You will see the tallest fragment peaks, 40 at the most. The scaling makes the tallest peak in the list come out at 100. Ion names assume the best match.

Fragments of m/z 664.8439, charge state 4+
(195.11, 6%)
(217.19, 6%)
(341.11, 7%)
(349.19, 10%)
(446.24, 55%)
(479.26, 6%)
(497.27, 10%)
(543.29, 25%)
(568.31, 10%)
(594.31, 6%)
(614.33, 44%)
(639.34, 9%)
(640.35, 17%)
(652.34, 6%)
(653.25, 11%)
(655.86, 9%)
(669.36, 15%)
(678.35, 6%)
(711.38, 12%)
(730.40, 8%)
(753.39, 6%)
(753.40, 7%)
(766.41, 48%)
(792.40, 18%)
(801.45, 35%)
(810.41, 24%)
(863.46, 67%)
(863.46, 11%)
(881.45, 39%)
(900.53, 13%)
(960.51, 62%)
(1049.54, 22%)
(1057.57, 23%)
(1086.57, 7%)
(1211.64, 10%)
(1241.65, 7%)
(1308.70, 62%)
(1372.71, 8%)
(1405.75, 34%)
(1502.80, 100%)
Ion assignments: none made
Matches: unidentified
Precursor neutral mass: 2655.346 Da

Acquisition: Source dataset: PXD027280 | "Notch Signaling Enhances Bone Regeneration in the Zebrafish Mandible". The sample derives from Danio rerio. Digestion protease: trypsin. The data come from Q Exactive HF. Where isotope peaks gave a fragment's charge, it was converted to its singly charged m/z.